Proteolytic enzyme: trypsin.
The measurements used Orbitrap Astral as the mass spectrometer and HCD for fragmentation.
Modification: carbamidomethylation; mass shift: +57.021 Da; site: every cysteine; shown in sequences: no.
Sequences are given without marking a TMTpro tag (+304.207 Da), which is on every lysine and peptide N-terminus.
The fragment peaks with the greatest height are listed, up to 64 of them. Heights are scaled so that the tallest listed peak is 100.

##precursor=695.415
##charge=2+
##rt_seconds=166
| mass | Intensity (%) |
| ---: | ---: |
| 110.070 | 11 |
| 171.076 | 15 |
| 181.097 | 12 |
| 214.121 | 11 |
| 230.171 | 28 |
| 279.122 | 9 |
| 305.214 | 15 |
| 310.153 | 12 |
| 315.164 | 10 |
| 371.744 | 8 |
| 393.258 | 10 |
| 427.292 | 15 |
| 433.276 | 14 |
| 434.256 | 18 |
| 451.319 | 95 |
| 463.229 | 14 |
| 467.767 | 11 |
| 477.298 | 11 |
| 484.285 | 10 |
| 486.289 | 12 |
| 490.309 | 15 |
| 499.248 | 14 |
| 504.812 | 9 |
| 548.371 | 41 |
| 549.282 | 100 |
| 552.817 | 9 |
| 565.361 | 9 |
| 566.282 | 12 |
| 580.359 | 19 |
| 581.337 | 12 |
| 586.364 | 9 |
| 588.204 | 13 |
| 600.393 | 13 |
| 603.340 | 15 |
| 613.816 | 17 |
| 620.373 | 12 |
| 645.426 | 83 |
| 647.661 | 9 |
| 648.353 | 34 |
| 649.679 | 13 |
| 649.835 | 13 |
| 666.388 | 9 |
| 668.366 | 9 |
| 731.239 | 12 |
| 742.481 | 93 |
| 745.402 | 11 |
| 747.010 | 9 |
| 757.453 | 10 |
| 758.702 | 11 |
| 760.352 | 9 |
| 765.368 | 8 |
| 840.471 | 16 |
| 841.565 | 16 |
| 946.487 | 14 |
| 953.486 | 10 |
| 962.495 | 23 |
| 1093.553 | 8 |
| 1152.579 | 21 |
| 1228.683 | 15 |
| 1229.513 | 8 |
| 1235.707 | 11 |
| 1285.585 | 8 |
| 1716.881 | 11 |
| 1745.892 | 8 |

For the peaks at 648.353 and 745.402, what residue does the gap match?
Gap of 97.049 observed, consistent with residue mass 97.053 for proline (P).

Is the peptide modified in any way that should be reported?
Modifications to report: none.

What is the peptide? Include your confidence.
EDVPPPK
Reliability: 99%

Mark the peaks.
451.319 (y1), 548.371 (y2), 645.426 (y3), 742.481 (y4), 371.744 (y4²⁺), 434.256 (b1), 549.282 (b2), 648.353 (b3), 745.402 (b4), 305.214 (cleaved tag)

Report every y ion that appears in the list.
y1, y2, y3 and y4.

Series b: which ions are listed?
b1, b2, b3 and b4.